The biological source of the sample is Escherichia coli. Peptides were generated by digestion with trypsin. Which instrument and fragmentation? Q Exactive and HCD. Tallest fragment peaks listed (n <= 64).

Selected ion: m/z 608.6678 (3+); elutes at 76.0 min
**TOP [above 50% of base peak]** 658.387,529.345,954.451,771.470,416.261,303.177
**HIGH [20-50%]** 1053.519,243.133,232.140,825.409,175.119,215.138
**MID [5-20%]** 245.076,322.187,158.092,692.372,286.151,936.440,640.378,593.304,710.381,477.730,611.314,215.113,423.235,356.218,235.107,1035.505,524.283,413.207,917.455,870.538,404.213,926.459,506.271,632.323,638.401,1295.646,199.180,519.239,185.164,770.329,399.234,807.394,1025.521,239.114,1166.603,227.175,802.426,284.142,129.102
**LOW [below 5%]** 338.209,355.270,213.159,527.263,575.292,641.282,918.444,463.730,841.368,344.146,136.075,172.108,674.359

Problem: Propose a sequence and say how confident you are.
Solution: LAHTTSVDEVLELLAGR
Conf.: 0.99

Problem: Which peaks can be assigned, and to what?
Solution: y1-NH3 158.092, y1 175.119, internal VL-CO 185.164, internal LL-CO 199.180, internal VL 213.159, y2-NH3 215.113, internal LE-CO 215.138, internal LL 227.175, y2 232.140, internal HT 239.114, internal LE 243.133, internal DE 245.076, y3-NH3 286.151, y3 303.177, b3 322.187, internal LEL-H2O 338.209, internal VDE 344.146, internal LEL 356.218, y4-NH3 399.234, b8 2+ 413.207, y4 416.261, b4 423.235, b9 2+ 477.730, b5-H2O 506.271, b5 524.283, b10 2+ 527.263, y5 529.345, b6-H2O 593.304, b6 611.314, y6-H2O 640.378, y6 658.387, b7-H2O 692.372, b7 710.381, y7 771.470, b8-H2O 807.394, b8 825.409, y8 870.538, a9 926.459, b9-H2O 936.440, b9 954.451, a10 1025.521, b10-H2O 1035.505, b10 1053.519, b11 1166.603, b12 1295.646